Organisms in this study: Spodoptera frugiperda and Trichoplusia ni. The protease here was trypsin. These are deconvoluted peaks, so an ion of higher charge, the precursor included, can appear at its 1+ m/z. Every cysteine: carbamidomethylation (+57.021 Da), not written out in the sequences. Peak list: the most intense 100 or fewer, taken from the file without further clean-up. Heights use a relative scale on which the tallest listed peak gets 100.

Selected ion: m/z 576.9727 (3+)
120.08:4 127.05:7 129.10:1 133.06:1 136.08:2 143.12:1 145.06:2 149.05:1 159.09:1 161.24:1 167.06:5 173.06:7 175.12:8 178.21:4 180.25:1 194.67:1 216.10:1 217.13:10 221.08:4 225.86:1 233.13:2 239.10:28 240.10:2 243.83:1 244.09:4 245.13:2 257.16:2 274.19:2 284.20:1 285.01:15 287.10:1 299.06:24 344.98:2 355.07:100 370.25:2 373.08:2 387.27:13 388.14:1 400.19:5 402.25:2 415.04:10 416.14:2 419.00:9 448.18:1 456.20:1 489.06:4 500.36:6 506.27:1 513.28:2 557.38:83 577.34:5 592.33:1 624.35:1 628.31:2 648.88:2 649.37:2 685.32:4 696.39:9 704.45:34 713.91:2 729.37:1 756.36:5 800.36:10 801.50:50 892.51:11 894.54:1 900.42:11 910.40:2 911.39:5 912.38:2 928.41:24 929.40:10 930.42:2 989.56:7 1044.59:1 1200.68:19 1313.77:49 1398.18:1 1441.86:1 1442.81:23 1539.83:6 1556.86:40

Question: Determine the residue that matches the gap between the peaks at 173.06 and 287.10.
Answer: The gap comes to 114.04. The residue that fits is asparagine (N), residue mass 114.04.

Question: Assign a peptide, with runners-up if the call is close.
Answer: GDNEIRDQPFGILVR - 0.99

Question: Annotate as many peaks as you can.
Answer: {"175.12": "y1", "274.19": "y2", "387.27": "y3", "500.36": "y4", "557.38": "y5", "704.45": "y6", "801.50": "y7", "1044.59": "y9", "1200.68": "y10", "1313.77": "y11", "1442.81": "y12", "1556.86": "y13", "173.06": "b2", "287.10": "b3", "416.14": "b4", "685.32": "b6", "800.36": "b7", "928.41": "b8", "257.16": "y2-17", "370.25": "y3-17", "592.33": "y10-17(2+)", "648.88": "y11-17(2+)", "1539.83": "y13-17", "910.40": "b8-18", "911.39": "b8-17", "456.20": "b8-17(2+)", "145.06": "a2", "388.14": "a4", "900.42": "a8", "216.10": "internal NE-28", "217.13": "internal PF-28", "244.09": "internal NE", "245.13": "internal PF", "284.20": "internal GIL", "400.19": "internal RDQ", "513.28": "internal NEIR", "120.08": "Imm-F"}

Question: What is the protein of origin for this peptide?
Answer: Corepressor interacting with RBPJ 1-like (LOC118267006, A0A9R0EIV1, Spodoptera frugiperda), residues 110 to 124 (shared; other genes: 4).

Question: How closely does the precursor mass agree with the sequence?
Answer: Since the calculated m/z is 576.9724, the error works out to +0.5 ppm.